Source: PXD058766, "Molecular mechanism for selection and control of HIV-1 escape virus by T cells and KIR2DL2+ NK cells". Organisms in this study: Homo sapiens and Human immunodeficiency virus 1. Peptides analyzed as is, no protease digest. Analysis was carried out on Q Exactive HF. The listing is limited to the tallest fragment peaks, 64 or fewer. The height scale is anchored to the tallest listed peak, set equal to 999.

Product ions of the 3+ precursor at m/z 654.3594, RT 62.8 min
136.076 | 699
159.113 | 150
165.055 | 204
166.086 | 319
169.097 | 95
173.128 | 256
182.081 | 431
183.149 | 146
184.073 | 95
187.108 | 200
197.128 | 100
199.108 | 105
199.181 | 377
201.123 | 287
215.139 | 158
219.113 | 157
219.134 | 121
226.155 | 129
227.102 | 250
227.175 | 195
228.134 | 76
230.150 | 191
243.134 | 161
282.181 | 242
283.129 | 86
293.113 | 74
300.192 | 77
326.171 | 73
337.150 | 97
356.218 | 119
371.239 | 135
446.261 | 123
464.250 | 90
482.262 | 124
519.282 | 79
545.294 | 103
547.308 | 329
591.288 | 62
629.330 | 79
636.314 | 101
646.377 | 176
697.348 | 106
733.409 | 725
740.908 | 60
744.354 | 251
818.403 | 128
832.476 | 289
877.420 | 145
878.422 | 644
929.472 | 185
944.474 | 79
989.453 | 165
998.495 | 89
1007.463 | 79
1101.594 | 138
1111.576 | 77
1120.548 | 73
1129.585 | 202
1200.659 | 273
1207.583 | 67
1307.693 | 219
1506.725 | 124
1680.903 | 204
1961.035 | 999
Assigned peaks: 446.26 -> y4, 547.31 -> y5 +T, 646.38 -> y6 +V, 733.41 -> y7 +S, 832.48 -> y8 +V, 482.26 -> b4, 629.33 -> b5 +F, 744.35 -> b6 +D, 929.47 -> b8 +GK, 1129.59 -> b10 +SL, 464.25 -> b4-H2O, 998.50 -> b9-H2O, 1111.58 -> b10-H2O, 197.13 -> a2, 1101.59 -> a10, 282.18 -> internal-SLV-H2O, 300.19 -> internal-SLV
Rank 1: [Gln->pyro-Glu]-QLKEFDGKSLVSVTKEGL
Reliability: secure
Modifications: cyclisation to pyroglutamate on the N-terminus; Formula: C88H145N21O29; Precursor mass error: +2.4 ppm; Neutral mass: 1960.056 Da; Order not shown by the fragments: Q1-E4, G7-K8, S9-L10, K15-L18